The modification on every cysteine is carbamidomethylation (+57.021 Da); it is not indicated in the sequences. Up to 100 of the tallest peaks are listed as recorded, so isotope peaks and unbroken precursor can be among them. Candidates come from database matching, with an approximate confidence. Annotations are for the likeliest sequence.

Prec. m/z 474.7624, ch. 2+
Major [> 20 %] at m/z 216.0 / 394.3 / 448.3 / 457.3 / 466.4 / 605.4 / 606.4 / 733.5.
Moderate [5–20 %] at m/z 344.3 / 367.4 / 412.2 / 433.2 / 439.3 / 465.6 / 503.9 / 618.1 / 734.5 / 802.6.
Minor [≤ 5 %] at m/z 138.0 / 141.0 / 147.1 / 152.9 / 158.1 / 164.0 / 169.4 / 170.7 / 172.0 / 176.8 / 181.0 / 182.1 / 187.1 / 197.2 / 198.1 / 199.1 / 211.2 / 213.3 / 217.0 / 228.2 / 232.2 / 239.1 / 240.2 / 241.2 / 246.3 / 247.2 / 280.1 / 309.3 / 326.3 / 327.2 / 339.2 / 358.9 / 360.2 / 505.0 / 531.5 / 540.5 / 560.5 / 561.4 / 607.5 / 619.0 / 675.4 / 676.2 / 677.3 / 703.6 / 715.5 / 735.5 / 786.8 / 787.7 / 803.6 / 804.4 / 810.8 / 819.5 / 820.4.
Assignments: 605.4 (y5), 733.5 (y6), 367.4 (y6^2), 216.0 (b2), 344.3 (b3), 457.3 (b4), 802.6 (b7), 715.5 (y6-18), 199.1 (b2-17), 326.3 (b3-18), 327.2 (b3-17), 439.3 (b4-18), 675.4 (a6), 465.6 (prec-18^2), 606.4 (y5 iso1), 734.5 (y6 iso1), 803.6 (b7 iso1)
Proposed peptide: SQKP(+15.99)VM(+15.99)VK (probable, 90%)
Elemental formula: C40H73N11O13S; Theoretical neutral mass: 947.5110 Da; Precursor mass error: -0.8 ppm; Matched intensity: 49%; Cleavages seen: 4 of 7; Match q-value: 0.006; Source protein: Large ribosomal subunit protein eL28 (RPL28, P46779); Position in protein: 120-127; Order not fixed by the main ion series: S1-Q2, V5-V7

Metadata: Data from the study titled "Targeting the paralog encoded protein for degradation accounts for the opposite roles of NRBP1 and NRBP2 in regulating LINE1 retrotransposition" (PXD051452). Material from Homo sapiens was analysed. Experimental condition: strain: MCF-7; material: cells; extract: immunoprecipitate, in-gel trypsin digest. Cleaved with trypsin. Fragment m/z values are accurate only to about 0.5.